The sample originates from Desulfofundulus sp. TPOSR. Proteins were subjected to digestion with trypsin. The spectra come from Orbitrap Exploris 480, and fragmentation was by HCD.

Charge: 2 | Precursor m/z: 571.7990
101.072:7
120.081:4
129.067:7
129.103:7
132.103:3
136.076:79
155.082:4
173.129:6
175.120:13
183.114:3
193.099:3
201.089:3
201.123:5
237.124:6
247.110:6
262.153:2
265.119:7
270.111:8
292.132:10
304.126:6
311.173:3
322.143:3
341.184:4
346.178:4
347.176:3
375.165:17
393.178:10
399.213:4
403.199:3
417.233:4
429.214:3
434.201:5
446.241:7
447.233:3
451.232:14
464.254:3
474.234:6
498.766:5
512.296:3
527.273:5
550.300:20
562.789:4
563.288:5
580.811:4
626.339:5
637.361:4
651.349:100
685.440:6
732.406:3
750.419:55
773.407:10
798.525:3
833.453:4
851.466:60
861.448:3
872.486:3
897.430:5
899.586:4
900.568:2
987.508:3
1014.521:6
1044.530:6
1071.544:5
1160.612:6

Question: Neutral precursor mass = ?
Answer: First m/z − 1.00728, then × 2: 1141.583 Da.

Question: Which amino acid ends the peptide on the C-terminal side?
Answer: Residue: arginine (R).

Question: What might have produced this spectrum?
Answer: AGYTVTVFER
Est. probability: 0.99

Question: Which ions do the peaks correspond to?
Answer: 101.072 [a(2)], 120.081 [Imm-F], 129.067 [b(2)], 136.076 [Imm-Y], 173.129 [int. TV-CO], 175.120 [y(1)], 183.114 [int. TV-H2O], 201.123 [int. TV], 237.124 [int. YT-CO], 247.110 [int. YT-H2O], 265.119 [int. YT], 292.132 [b(3)], 322.143 [int. GYT], 375.165 [b(4)-H2O], 393.178 [b(4)], 417.233 [y(7)-H2O^2+], 434.201 [y(3)-NH3], 451.232 [y(3)], 474.234 [b(5)-H2O], 498.766 [y(8)-H2O^2+], 527.273 [y(9)-H2O^2+], 550.300 [y(4)], 562.789 [precursor-H2O^2+], 563.288 [precursor-NH3^2+], 651.349 [y(5)], 732.406 [y(6)-H2O], 750.419 [y(6)], 833.453 [y(7)-H2O], 851.466 [y(7)], 1014.521 [y(8)], 1071.544 [y(9)]